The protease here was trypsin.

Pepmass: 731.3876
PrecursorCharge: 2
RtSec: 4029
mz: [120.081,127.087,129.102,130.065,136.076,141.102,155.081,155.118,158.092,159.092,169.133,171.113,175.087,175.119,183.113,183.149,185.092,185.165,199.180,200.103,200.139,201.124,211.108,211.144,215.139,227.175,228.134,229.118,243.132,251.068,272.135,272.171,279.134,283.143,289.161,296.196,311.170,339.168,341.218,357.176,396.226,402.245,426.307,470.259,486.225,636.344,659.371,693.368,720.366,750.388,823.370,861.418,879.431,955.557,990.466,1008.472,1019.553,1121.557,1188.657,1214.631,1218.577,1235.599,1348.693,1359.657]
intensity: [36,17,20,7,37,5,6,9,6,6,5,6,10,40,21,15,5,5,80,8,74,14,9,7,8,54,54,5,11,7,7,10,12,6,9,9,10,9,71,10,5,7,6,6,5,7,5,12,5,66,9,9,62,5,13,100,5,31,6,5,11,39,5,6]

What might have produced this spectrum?
1) ILNIEEGGSFLNR - 99%

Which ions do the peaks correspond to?
1008.472	y9
199.180	a2
200.139	internal LN-CO
341.218	b3
750.388	y7
879.431	y8
228.134	internal LN
227.175	b2
175.119	y1
1235.599	y11
120.081	imm F
1121.557	y10
990.466	y9-H2O
693.368	y6
1218.577	y11-NH3
243.132	internal IE
357.176	internal NIE
339.168	internal NIE-H2O
289.161	y2
861.418	y8-H2O
215.139	internal IE-CO
636.344	y5
402.245	y3
272.135	y2-NH3
158.092	y1-NH3
470.259	internal LNIE
1348.693	y12

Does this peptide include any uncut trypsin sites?
None.

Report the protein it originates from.
dynamin GTPase (PTSG_06130, F2UC13, Salpingoeca rosetta), residues 543 to 555.

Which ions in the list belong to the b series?
b2 and b3.